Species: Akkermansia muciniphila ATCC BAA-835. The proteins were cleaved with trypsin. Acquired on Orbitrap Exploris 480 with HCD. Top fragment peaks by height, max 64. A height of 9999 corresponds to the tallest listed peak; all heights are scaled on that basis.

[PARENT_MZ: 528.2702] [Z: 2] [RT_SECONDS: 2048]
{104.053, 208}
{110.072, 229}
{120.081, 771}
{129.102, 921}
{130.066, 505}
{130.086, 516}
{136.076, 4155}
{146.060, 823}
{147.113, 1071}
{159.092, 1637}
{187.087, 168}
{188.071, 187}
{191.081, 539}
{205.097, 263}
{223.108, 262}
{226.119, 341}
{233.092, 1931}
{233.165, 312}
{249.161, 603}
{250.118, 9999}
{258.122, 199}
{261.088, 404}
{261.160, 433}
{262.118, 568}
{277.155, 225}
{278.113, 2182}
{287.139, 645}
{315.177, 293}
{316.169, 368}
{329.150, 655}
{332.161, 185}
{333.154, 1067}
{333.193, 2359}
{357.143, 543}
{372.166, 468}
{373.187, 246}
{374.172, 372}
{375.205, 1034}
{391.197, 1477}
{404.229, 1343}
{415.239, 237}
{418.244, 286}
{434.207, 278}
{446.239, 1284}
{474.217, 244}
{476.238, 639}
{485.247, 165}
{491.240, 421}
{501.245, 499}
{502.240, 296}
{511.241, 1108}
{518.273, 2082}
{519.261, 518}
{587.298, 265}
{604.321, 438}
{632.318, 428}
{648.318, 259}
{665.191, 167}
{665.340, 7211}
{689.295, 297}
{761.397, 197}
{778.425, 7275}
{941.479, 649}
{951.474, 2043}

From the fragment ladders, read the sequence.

The precursor at m/z 528.2702, charge 2+, has a neutral mass of 1054.526 Da.

Reading the y ions from the C-terminus, with water plus a proton (19.018) as the start:
y1 147.113: +128.095 = K
y2 333.193: +186.080 = W
y3 404.229: +71.036 = A
y4 518.273: +114.044 = N
y5 665.340: +147.067 = F
y6 778.425: +113.085 = L/I
y7 941.479: +163.054 = Y
Delta mass, final y ion to intact peptide (MH+): 114.05 = N

Stepping through the b ions from the N-terminus, beginning from a proton (1.007):
b2 278.113: +277.106 = a gap that could be N + Y
b3 391.197: +113.084 = L/I

So the match is NYLFNAWK, and its mass works out to 1054.524 Da. Note that the steps do not separate L from I.

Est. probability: 99%
Ions assigned: 120.081 F immonium, 129.102 y1-18, 130.086 y1-17, 136.076 Y immonium, 147.113 y1, 159.092 W immonium, 233.165 int LF-28, 249.161 int YL-28, 250.118 a2, 258.122 int AW, 261.088 b2-17, 261.160 int LF, 262.118 int FN, 277.155 int YL, 278.113 b2, 316.169 y2-17, 333.154 int FNA, 333.193 y2, 372.166 int NAW, 373.187 b3-18, 374.172 b3-17, 375.205 int LFN, 391.197 b3, 404.229 y3, 446.239 int LFNA, 501.245 y4-17, 518.273 y4, 519.261 prec-18^2+, 648.318 y5-17, 665.340 y5, 761.397 y6-17, 778.425 y6, 941.479 y7